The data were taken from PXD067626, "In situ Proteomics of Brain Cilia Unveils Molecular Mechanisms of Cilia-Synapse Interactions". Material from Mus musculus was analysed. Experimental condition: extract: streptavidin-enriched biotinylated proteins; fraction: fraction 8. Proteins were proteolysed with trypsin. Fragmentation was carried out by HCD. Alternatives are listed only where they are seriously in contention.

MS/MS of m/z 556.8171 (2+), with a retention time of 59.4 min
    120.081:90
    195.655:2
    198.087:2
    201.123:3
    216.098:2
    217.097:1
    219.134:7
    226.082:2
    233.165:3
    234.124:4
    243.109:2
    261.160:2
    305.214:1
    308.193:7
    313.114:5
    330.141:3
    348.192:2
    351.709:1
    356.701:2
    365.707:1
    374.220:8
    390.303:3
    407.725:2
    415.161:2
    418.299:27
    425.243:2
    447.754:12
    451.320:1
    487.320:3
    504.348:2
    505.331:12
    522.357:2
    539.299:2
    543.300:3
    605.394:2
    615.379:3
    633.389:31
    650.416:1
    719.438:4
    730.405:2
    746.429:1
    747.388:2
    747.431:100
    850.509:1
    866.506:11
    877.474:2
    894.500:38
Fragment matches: 219.134 y2, 418.299 b1, 505.331 b2, 633.389 b3, 747.431 b4, 894.500 b5, 201.123 y2-H2O, 348.192 y3-H2O, 487.320 b2-H2O, 615.379 b3-H2O, 730.405 b4-NH3, 877.474 b5-NH3, 390.303 a1, 605.394 a3, 719.438 a4, 866.506 a5, 198.087 internal-SQ-H2O, 216.098 internal-SQ, 233.165 internal-FL-CO, 243.109 internal-QN, 261.160 internal-FL, 330.141 internal-SQN, 120.081 imm F, 305.214 whole tag
Possible peptides:
#1 [TMTpro]-ISQNFLS 98%
Modifications: a TMTpro tag on the N-terminus; Bonds covered: 5 of 6; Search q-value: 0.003; Termini: one end was not made by the enzyme